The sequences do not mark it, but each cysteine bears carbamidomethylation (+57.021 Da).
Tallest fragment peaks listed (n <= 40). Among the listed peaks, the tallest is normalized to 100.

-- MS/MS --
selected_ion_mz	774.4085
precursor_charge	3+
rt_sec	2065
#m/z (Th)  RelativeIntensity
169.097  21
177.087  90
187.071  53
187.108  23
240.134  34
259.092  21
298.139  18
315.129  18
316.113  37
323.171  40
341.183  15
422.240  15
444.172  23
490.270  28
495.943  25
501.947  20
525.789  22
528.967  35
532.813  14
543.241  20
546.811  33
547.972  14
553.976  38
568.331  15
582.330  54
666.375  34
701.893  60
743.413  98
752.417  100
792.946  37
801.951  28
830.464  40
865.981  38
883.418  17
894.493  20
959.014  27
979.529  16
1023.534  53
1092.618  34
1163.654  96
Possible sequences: {"SAAKRPAPEAIAPAATVGAGEEVSA": "99%"}
PTMs: none | Calculated mass: 2320.2023 Da | Explained intensity: 79% | Bonds covered: 13 of 24 | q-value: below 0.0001 | Protein: Large ribosomal subunit protein uL3 (rplC, Q0RRS1) | Observed mass: 2320.204 Da | Order taken from the database: S1-A10, P13-A14, S24-A25
Ions assigned: 752.417 is b16^2+, 743.413 is b16-H2O^2+, 1163.654 is b12, 177.087 is y2, 701.893 is b15^2+, 582.330 is b12^2+, 187.071 is GE internal, 1023.534 is b22^2+, 830.464 is b18^2+, 865.981 is b19^2+, 316.113 is GEE internal, 792.946 is b17-H2O^2+, 1092.618 is b11, 666.375 is b14^2+, 240.134 is APA internal, 546.811 is b11^2+, 801.951 is b17^2+, 490.270 is b10^2+, 959.014 is b21^2+, 187.108 is VS internal, 169.097 is PA internal, 259.092 is EE internal, 894.493 is b20^2+, 298.139 is APE internal, 315.129 is GAGE internal, 979.529 is b10, 341.183 is b4-NH3

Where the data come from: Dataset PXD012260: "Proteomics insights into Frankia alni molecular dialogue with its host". Derived from Frankia alni ACN14a. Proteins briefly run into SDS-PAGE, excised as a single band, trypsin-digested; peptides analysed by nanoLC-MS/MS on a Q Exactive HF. Sample conditions: strain: ACN14a. The peptides come from proteins digested with trypsin.